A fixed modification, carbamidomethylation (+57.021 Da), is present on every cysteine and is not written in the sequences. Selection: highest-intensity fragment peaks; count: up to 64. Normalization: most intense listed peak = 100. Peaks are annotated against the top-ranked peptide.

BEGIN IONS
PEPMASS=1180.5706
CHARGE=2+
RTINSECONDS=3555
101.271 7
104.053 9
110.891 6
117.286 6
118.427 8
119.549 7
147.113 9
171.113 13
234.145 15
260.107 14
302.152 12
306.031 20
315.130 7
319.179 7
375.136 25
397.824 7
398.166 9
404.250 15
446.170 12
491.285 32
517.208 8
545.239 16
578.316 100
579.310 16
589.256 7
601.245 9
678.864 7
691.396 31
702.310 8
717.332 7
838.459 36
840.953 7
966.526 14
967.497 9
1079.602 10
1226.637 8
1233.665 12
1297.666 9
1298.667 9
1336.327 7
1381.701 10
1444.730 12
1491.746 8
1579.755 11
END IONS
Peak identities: 147.113 y1, 234.145 y2, 404.250 y4, 491.285 y5, 578.316 y6, 691.396 y7, 838.459 y8, 966.526 y9, 1079.602 y10, 1226.637 y11, 1297.666 y12, 1444.730 y13, 171.113 b2, 302.152 b3, 545.239 b5, 717.332 b7, 260.107 int(MQ), 315.130 int(QDA), 375.136 int(MQD), 446.170 int(AMQD), 104.053 immonium M, 1298.667 y12+i
Proposed peptide: VAMQDATAQM[Oxidation]AM[Oxidation]LQFISSGLSK (0.99)
Modified residues: oxidation on M10 and oxidation on M12; Chemical formula: C99H166N26O34S3; Monoisotopic mass: 2359.1222 Da; Backbone bonds with an ion: 16 of 21; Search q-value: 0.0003; Source protein: Aconitate hydratase, mitochondrial (ACO2, Q99798); Residues: 96-117; Species: Homo sapiens; Observed mass: 2359.127 Da; Order not shown by the fragments: V1-A2, Q4-D5, A6-T7, A8-Q9, G19-L20

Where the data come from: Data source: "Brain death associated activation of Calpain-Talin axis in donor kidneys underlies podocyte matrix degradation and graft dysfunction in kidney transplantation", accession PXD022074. Source organism: Homo sapiens. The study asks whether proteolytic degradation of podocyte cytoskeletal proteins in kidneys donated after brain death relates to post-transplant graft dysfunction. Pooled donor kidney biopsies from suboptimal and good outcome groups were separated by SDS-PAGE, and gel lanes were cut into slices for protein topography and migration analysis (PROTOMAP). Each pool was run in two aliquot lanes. The sample: run type: fraction series; material: kidney cortex biopsy, pooled; fraction: gel slice 09. Cleavage enzyme: trypsin. These spectra were measured on Q Exactive HF.